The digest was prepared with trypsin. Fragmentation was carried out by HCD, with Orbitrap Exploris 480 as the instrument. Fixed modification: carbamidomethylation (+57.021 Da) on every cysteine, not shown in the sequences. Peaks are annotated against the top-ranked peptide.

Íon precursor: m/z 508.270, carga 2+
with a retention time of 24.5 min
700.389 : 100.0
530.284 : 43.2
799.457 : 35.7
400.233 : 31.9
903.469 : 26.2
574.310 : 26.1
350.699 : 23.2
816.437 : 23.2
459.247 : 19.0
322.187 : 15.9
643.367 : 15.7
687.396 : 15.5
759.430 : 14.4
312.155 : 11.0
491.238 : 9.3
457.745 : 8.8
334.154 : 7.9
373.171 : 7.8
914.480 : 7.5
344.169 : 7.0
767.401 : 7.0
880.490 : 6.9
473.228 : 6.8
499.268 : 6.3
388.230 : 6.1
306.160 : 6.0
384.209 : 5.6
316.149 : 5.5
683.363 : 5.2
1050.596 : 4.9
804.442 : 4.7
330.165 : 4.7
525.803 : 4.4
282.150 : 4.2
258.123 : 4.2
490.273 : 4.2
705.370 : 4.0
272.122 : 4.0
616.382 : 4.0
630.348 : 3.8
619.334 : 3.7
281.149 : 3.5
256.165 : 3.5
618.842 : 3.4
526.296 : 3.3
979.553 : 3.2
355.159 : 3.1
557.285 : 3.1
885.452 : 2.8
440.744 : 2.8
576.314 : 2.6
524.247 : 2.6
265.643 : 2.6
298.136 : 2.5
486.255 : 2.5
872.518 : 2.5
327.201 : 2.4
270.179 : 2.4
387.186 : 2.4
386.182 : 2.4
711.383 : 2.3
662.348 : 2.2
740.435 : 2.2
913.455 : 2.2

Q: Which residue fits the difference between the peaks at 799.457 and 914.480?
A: Spacing 115.023 -> aspartate (D), residue mass 115.027.

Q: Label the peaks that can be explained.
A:
| m/z | ion |
|---|---|
| 322.187 | y2 +FR |
| 459.247 | y3 +H |
| 530.284 | y4 +A |
| 265.643 | y4++ |
| 643.367 | y5 +L |
| 700.389 | y6 +G |
| 350.699 | y6++ |
| 799.457 | y7 +V |
| 400.233 | y7++ |
| 914.480 | y8 +D |
| 457.745 | y8++ |
| 316.149 | b3 +TDV |
| 373.171 | b4 +G |
| 486.255 | b5 +L |
| 683.363 | y6-NH3 |
| 298.136 | b3-H2O |
| 355.159 | b4-H2O |
| 499.268 | p-H2O++ |
| 270.179 | int VGL |
| 272.122 | int DVG |

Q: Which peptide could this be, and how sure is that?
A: TDVGLAHFR [0.99]

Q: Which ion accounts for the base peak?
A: Peak m/z 700.389 -> y6: the last 6 residues (GLAHFR), charge 1+.

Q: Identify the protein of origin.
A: Restriction/modification enzyme (MXAN_1808, Q1DBB9), residues 1442 to 1450.

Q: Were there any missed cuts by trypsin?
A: There are none.

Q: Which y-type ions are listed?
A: y2, y3, y4, y5, y6, y7 and y8.